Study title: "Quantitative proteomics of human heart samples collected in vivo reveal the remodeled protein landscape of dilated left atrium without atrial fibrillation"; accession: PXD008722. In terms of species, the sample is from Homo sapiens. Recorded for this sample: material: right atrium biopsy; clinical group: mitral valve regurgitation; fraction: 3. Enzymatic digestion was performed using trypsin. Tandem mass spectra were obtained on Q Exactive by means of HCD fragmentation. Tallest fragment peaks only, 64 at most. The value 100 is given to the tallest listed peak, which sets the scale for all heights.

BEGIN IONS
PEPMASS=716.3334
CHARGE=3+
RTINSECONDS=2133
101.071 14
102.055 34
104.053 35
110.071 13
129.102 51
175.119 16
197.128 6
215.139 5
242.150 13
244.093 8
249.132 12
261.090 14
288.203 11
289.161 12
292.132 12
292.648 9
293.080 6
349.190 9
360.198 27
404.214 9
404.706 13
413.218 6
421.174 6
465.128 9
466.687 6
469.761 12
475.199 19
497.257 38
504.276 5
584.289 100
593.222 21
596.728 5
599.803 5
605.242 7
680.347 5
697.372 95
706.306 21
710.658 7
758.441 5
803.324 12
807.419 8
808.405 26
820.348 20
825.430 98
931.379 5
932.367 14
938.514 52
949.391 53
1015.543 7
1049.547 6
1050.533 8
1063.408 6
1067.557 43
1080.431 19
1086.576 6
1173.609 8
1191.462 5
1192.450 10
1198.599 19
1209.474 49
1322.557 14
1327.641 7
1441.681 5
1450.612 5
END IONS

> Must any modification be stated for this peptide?
Yes, it carries oxidation on M2 and oxidation on M9.

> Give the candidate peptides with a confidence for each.
KM(ox)EGDLNEM(ox)EIQLSHANR
Match confidence: 0.99
Runners-up: n/a

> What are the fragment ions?
101.071 is immonium Q; 102.055 is immonium E; 104.053 is immonium M; 110.071 is immonium H; 175.119 is y1; 242.150 is internal IQ; 244.093 is internal NE; 249.132 is y4++; 289.161 is y2; 292.648 is y5++; 349.190 is y6++; 360.198 is y3; 404.214 is y7-H2O++; 404.706 is y7-NH3++; 413.218 is y7++; 469.761 is y8++; 497.257 is y4; 584.289 is y5; 596.728 is b10-NH3++; 605.242 is b10++; 680.347 is y6-NH3; 697.372 is y6; 710.658 is parent-NH3+++; 807.419 is y7-H2O; 808.405 is y7-NH3; 825.430 is y7; 938.514 is y8; 1049.547 is y9-H2O; 1050.533 is y9-NH3; 1063.408 is b9-NH3; 1067.557 is y9; 1080.431 is b9; 1191.462 is b10-H2O; 1192.450 is b10-NH3; 1209.474 is b10; 1322.557 is b11; 1450.612 is b12
Probable co-eluting peptide: AGMSAEQAQGLLEK, 2+, precursor 716.86. Ions: 758.441 is y7; 1015.543 is y9; 1086.576 is y10; 1173.609 is y11